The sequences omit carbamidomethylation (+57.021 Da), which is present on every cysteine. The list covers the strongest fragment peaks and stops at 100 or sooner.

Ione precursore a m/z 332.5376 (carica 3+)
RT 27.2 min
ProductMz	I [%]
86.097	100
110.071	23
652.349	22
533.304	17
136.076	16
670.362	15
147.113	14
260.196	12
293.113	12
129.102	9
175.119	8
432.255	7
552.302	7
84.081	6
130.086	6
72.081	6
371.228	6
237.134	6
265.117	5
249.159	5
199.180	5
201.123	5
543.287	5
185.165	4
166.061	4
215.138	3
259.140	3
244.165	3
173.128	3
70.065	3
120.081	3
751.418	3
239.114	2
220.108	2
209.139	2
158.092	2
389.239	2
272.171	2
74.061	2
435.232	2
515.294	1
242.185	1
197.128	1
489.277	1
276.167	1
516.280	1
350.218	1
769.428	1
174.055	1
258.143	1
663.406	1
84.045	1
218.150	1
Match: LLVHTGVTR
Probability correct: 50%
Could also be: ILVHTGVTR (prob. 50%)
Measured neutral mass: 994.591 Da
Identified fragments, assuming the first: 72.08 (imm. V), 74.06 (imm. T), 86.10 (imm. L/I), 110.07 (imm. H), 158.09 (y1-NH3), 173.13 (internal VT-CO), 175.12 (y1), 199.18 (a2), 201.12 (internal VT), 209.14 (internal VH-CO), 237.13 (internal VH), 239.11 (internal HT), 258.14 (internal TGV), 259.14 (y2-NH3), 276.17 (y2), 350.22 (internal LVH), 432.26 (y4), 515.29 (y5-H2O), 516.28 (y5-NH3), 533.30 (y5), 652.35 (y6-H2O), 670.36 (y6), 751.42 (y7-H2O), 769.43 (y7)

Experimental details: The sample comes from Schistosoma mansoni. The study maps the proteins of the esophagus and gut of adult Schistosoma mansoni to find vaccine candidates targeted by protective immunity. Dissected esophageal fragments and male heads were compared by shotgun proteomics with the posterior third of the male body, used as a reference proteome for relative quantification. The sample: material: male head; time: adult, 45 days after mouse infection; sex: male. Proteolysis was carried out with trypsin.